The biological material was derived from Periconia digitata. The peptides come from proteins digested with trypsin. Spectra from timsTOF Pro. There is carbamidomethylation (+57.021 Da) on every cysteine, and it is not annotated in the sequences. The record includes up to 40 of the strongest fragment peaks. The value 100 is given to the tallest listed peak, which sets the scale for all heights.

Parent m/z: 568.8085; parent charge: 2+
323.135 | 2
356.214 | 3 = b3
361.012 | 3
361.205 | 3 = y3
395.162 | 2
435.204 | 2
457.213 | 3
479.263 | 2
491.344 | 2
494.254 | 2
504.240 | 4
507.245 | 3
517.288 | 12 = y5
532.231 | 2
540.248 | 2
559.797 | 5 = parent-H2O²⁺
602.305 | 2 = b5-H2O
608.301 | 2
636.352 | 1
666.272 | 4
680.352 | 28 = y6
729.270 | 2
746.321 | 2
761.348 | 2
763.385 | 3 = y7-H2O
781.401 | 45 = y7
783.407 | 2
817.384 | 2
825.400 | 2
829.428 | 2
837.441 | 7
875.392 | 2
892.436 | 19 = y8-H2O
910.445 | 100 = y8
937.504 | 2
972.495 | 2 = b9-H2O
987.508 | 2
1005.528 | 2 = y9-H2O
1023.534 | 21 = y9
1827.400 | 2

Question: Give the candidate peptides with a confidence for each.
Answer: LLETYGVDVK [99%]

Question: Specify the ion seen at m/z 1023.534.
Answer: m/z: 1023.534 | Ion: y9 | Description: the last 9 residues (LETYGVDVK), charge 1+

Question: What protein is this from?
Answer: NADH dehydrogenase [ubiquinone] 1 alpha subcomplex subunit 11 (PDIGIT_LOCUS11948, A0A9W4ULF5), residues 179 to 188.

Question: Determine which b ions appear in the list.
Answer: b3.